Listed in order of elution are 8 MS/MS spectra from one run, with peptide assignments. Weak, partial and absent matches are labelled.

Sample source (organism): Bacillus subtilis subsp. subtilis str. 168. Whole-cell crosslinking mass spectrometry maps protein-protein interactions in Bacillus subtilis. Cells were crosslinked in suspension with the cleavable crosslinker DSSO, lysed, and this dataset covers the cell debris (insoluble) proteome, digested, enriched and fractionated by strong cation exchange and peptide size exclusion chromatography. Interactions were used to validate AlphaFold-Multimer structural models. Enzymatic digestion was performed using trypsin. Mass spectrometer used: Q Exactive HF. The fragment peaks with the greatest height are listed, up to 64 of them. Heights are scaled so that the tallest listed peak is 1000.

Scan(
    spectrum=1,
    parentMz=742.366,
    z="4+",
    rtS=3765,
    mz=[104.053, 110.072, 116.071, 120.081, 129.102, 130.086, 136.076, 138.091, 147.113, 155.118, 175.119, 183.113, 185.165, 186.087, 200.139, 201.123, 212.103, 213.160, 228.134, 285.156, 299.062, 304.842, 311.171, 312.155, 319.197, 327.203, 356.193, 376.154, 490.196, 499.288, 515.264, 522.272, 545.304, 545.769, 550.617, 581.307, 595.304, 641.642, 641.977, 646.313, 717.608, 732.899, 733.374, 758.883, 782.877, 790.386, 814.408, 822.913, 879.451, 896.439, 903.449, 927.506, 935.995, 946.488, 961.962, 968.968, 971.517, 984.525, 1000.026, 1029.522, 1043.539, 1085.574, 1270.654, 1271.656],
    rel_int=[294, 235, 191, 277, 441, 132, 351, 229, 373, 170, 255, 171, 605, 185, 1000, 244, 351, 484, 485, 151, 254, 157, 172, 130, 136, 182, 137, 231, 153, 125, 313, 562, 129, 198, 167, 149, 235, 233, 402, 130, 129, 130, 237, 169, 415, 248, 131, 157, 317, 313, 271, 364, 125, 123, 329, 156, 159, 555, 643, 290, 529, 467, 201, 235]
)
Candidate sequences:
  IVEHYHPDVVIM[+15.9949]DINM[+15.9949]PNVNGVEATK: strong, 90%
Protein match: Transcriptional regulatory protein DegU (degU, P13800)
Observed mass: 2965.435 Da
Ions assigned:
| m/z | ion |
|---|---|
| 185.165 | a2 |
| 213.160 | b2 |
| 129.102 | y1-H2O |
| 782.877 | b13++ |
| 147.113 | y1 |
| 136.076 | Y immonium |
| 896.439 | b15++ |
| 104.053 | M immonium |
| 110.072 | H immonium |
| 595.304 | b10++ |
| 376.154 | int(IM[+15.9949]D) |
| 545.769 | b9++ |
| 116.071 | y2-NH3++ |
| 311.171 | int(PNV) |
| 490.196 | int(M[+15.9949]DIN) |
| 581.307 | int(PNVNGV) |
| 319.197 | y3 |
| 130.086 | y1-NH3 |
| 312.155 | int(PDV) |

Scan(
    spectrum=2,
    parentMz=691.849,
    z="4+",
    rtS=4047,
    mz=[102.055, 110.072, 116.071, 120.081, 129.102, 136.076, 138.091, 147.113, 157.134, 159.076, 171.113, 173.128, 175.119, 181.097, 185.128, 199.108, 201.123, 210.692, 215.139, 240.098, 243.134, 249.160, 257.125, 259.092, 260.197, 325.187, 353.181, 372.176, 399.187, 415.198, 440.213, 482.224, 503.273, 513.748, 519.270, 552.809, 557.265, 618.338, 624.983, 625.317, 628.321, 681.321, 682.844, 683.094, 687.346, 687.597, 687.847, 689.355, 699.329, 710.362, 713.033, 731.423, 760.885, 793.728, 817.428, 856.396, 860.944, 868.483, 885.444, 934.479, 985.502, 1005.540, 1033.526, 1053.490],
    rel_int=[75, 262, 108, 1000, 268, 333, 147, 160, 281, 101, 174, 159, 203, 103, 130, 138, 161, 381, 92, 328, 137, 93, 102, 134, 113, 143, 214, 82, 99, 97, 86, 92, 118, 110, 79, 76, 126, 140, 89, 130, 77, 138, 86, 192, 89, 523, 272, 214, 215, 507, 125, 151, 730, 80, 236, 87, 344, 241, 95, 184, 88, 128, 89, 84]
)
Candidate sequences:
  QQIEEAPTFSITGEEVHHIVNVMR: very strong, 99%
Protein match: Ribosomal RNA small subunit methyltransferase E (rsmE, P54461)
Observed mass: 2763.367 Da
Ions assigned:
| m/z | ion |
|---|---|
| 120.081 | F immonium |
| 760.885 | y13++ |
| 687.597 | precursor-NH3++++ |
| 710.362 | y12++ |
| 860.944 | y15++ |
| 240.098 | b2-NH3 |
| 687.847 | precursor-NH3++++ 13C |
| 110.072 | H immonium |
| 868.483 | y7 |
| 817.428 | y14++ |
| 699.329 | b6 |
| 353.181 | b3-NH3 |
| 689.355 | y18+++ |
| 175.119 | y1 |
| 934.479 | y16++ |
| 171.113 | int(PT-CO) |
| 201.123 | int(SI) |
| 173.128 | int(SI-CO) |
| 731.423 | y6 |
| 618.338 | y5 |
| 199.108 | int(PT) |
| 681.321 | b6-H2O |
| 243.134 | int(IE) |
| 259.092 | int(EE) |
| 1005.540 | y8 |
| 713.033 | y19+++ |
| 503.273 | y8++ |
| 181.097 | int(PT-H2O) |
| 257.125 | b2 |
| 159.076 | int(TG) |
| 399.187 | int(EAPT) |
| 215.139 | int(IT) |
| 482.224 | b4-NH3 |
| 1033.526 | y18++ |
| 687.346 | precursor-H2O++++ |
| 372.176 | int(IEE) |
| 519.270 | y4 |
| 552.809 | y9++ |
| 102.055 | E immonium |

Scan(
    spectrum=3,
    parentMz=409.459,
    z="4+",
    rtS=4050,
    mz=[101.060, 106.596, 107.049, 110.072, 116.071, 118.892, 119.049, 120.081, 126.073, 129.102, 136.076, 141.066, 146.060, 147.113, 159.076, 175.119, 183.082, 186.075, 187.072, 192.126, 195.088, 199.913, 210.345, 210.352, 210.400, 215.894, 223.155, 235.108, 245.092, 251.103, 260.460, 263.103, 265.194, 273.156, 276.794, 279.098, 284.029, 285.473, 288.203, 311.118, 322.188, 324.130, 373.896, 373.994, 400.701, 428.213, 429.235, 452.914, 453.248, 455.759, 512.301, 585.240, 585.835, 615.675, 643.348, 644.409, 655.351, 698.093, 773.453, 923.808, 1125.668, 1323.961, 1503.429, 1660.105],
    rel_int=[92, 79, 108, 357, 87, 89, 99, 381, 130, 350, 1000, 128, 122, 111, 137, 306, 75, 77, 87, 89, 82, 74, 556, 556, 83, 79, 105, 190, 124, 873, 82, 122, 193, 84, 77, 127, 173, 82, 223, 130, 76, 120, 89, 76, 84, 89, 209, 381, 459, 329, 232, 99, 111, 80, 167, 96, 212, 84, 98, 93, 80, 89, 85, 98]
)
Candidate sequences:
  DYADFLHEDLKIR: very strong, 99%
Protein match: Small ribosomal subunit protein uS3 (rpsC, P21465)
Observed mass: 1633.807 Da
Ions assigned:
| m/z | ion |
|---|---|
| 136.076 | Y immonium |
| 251.103 | a2 |
| 453.248 | y11+++ 13C |
| 120.081 | F immonium |
| 452.914 | y11+++ |
| 110.072 | H immonium |
| 455.759 | y7++ |
| 175.119 | y1 |
| 512.301 | y8++ |
| 288.203 | y2 |
| 429.235 | y10+++ |
| 265.194 | y4++ |
| 235.108 | int(YA) |
| 643.348 | y10++ |
| 159.076 | int(AD-CO) |
| 279.098 | b2 |
| 263.103 | int(DF) |
| 585.835 | y9++ |
| 773.453 | y6 |
| 644.409 | y5 |
| 187.072 | int(AD) |

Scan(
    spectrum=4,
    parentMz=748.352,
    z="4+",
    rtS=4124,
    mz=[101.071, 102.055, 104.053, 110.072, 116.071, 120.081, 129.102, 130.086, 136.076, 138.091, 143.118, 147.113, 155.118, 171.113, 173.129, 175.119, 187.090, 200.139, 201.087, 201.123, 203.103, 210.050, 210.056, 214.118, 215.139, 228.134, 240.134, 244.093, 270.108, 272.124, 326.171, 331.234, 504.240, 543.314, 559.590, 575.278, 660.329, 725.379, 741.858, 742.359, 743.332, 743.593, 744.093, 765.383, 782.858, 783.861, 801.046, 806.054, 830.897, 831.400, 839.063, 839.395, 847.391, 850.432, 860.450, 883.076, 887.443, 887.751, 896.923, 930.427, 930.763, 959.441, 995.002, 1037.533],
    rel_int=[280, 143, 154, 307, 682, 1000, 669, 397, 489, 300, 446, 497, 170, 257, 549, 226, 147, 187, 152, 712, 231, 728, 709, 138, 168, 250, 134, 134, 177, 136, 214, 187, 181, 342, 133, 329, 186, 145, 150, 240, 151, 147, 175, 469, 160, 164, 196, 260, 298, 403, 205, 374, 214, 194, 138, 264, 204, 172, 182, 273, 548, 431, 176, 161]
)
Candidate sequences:
  LSEM[+15.9949]NPDHIFVQFSDNENADKPDALK: weak, 60%
  anything else: weak, 40%
Observed mass: 2989.379 Da
Ions assigned:
| m/z | ion |
|---|---|
| 120.081 | F immonium |
| 201.123 | b2 |
| 129.102 | y1-H2O |
| 173.129 | a2 |
| 930.763 | y24+++ |
| 147.113 | y1 |
| 130.086 | y1-NH3 |
| 543.314 | y5 |
| 110.072 | H immonium |
| 101.071 | Q immonium |
| 331.234 | y3 |
| 744.093 | precursor-NH3++++ |
| 887.751 | y23+++ |
| 104.053 | M immonium |
| 102.055 | E immonium |

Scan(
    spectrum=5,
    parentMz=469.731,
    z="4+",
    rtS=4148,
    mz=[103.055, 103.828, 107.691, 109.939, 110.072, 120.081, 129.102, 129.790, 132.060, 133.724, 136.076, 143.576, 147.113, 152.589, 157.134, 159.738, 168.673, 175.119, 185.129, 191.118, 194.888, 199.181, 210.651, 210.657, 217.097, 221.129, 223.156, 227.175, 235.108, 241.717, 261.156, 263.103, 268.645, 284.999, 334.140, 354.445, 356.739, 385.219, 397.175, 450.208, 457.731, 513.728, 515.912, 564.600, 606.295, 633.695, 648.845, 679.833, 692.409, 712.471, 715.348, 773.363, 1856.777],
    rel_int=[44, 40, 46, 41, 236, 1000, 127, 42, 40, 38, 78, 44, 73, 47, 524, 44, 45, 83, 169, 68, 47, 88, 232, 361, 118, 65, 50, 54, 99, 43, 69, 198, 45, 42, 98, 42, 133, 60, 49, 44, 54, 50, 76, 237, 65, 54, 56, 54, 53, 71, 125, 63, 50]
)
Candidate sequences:
  ALFDAFSHM[+15.9949]DTLHLNK: strong, 90%
Protein match: Uncharacterized HTH-type transcriptional regulator YxbF (yxbF, P46330)
Observed mass: 1874.895 Da
Ions assigned:
| m/z | ion |
|---|---|
| 120.081 | F immonium |
| 157.134 | a2 |
| 564.600 | y14+++ |
| 110.072 | H immonium |
| 263.103 | int(FD) |
| 185.129 | b2 |
| 129.102 | y1-H2O |
| 715.348 | y12++ |
| 217.097 | int(FS-H2O) |
| 235.108 | int(FS) |
| 334.140 | int(FDA) |
| 147.113 | y1 |
| 261.156 | y2 |
| 606.295 | y10++ |
| 679.833 | y11++ |

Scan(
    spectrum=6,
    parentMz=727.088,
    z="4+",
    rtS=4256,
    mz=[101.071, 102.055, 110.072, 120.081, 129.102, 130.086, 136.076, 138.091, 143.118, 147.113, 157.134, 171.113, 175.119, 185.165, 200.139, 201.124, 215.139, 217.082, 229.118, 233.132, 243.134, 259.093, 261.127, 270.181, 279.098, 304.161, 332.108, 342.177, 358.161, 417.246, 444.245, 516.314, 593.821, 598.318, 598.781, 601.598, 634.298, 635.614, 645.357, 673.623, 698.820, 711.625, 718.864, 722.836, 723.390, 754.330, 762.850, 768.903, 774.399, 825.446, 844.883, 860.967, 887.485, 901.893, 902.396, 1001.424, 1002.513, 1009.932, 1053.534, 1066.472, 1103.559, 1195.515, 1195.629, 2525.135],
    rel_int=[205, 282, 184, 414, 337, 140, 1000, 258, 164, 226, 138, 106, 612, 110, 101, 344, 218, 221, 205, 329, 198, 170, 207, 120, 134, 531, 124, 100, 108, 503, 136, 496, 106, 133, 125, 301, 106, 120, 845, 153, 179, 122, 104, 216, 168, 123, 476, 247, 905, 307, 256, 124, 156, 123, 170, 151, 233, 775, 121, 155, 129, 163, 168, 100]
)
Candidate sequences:
  M[+15.9949]LFDTHAHLNAEQYDTDLEEVIER: very strong, 99%
Protein match: Uncharacterized metal-dependent hydrolase YabD (yabD, P37545)
Observed mass: 2904.323 Da
Ions assigned:
| m/z | ion |
|---|---|
| 136.076 | Y immonium |
| 774.399 | y6 |
| 645.357 | y5 |
| 1009.932 | b17++ |
| 175.119 | y1 |
| 304.161 | y2 |
| 417.246 | y3 |
| 516.314 | y4 |
| 762.850 | b13++ |
| 120.081 | F immonium |
| 201.124 | int(DL-CO) |
| 233.132 | a2 |
| 601.598 | b15+++ |
| 102.055 | E immonium |
| 1002.513 | y8 |
| 217.082 | int(DT) |
| 215.139 | int(LE-CO) |
| 722.836 | precursor-NH3++++ |
| 261.127 | b2 |
| 229.118 | int(DL) |
| 101.071 | Q immonium |
| 243.134 | int(LE) |
| 110.072 | H immonium |
| 698.820 | b12++ |
| 902.396 | b15++ 13C |
| 259.093 | int(EE) |
| 1195.515 | b20++ |
| 887.485 | y7 |
| 1066.472 | b18++ |
| 673.623 | b17+++ |
| 1001.424 | b17-NH3++ |
| 444.245 | y7++ |
| 279.098 | int(YD) |
| 1103.559 | y9 |
| 598.781 | b10++ |
| 332.108 | int(DTD) |
| 754.330 | b19+++ |
| 901.893 | b15++ |
| 358.161 | int(DLE) |
| 634.298 | b11++ |

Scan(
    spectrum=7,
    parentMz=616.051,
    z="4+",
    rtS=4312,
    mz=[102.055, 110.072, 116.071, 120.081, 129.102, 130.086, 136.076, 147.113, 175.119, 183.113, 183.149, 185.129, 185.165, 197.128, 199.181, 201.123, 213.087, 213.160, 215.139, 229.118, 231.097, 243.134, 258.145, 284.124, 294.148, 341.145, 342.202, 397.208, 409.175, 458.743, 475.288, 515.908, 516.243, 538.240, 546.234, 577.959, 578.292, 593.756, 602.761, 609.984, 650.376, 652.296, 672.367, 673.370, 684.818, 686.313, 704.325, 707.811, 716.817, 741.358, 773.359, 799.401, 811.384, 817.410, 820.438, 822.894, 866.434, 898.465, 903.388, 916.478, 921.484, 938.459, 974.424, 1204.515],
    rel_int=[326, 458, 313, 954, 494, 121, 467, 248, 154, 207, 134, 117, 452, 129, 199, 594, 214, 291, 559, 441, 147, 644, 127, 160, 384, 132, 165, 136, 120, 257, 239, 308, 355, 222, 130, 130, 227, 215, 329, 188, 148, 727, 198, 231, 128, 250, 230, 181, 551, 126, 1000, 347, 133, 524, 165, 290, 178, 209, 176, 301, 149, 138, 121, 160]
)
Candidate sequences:
  EKYPDALVIEVETADLEHDM[+15.9949]K: very strong, 99%
Protein match: Regulator of sigma-W protease RasP (rasP, O31754)
Observed mass: 2460.175 Da
Ions assigned:
| m/z | ion |
|---|---|
| 773.359 | y13++ |
| 652.296 | y11++ |
| 243.134 | int(IE) |
| 201.123 | int(EV-CO) |
| 215.139 | int(IE-CO) |
| 716.817 | y12++ |
| 817.410 | b7 |
| 129.102 | y1-H2O |
| 136.076 | Y immonium |
| 110.072 | H immonium |
| 185.165 | int(LV-CO) |
| 229.118 | int(EV) |
| 294.148 | y2 |
| 516.243 | y13+++ 13C |
| 799.401 | b7-H2O |
| 602.761 | y10++ |
| 102.055 | a1 |
| 515.908 | y13+++ |
| 916.478 | b8 |
| 213.160 | int(LV) |
| 822.894 | y14++ |
| 458.743 | b8++ |
| 686.313 | b6-H2O |
| 147.113 | y1 |
| 704.325 | b6 |
| 538.240 | y9++ |
| 593.756 | y10-H2O++ |
| 213.087 | int(PD) |
| 898.465 | b8-H2O |
| 707.811 | y12-H2O++ |
| 903.388 | y7 |
| 342.202 | int(VIE) |
| 1204.515 | y10 |
| 284.124 | int(PDA) |
| 231.097 | int(ET) |
| 397.208 | int(PDAL) |
| 546.234 | y4 |
| 684.818 | y12-CH4SO++ |
| 258.145 | b2 |
| 741.358 | y13-CH4SO++ |
| 130.086 | y1-NH3 |
| 974.424 | y8 |
| 409.175 | y3 |
| 185.129 | int(AL) |

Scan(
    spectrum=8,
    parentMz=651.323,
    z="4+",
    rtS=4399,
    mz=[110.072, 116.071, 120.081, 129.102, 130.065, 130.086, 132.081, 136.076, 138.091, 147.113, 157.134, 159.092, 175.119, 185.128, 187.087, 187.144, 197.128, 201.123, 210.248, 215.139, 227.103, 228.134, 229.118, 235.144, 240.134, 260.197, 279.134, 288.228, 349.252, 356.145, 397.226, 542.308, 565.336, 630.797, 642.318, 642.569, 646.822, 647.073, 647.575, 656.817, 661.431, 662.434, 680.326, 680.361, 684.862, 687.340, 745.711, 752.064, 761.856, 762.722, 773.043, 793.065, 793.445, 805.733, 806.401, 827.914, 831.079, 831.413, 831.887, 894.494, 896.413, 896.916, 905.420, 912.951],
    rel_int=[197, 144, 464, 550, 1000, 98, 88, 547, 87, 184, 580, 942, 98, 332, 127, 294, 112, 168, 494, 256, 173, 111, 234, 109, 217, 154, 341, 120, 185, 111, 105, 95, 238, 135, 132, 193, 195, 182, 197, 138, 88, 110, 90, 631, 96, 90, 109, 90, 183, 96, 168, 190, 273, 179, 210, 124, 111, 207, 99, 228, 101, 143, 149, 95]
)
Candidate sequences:
  EKEINDFKPEEYWTIDGTFLK: strong, 90%
Protein match: DNA topoisomerase 1 (topA, P39814)
Observed mass: 2601.263 Da
Ions assigned:
| m/z | ion |
|---|---|
| 159.092 | W immonium |
| 680.361 | y6 |
| 129.102 | y1-H2O |
| 136.076 | Y immonium |
| 120.081 | F immonium |
| 793.445 | y7 |
| 565.336 | y5 |
| 894.494 | y8 |
| 240.134 | b2-H2O |
| 646.822 | precursor-H2O++++ |
| 147.113 | y1 |
| 761.856 | b12++ |
| 647.073 | precursor-NH3++++ |
| 260.197 | y2 |
| 905.420 | b14++ |
| 896.916 | b14-H2O++ 13C |
| 356.145 | int(PEE) |
| 397.226 | y7++ |
| 896.413 | b14-H2O++ |
| 130.086 | y1-NH3 |
| 680.326 | b11++ |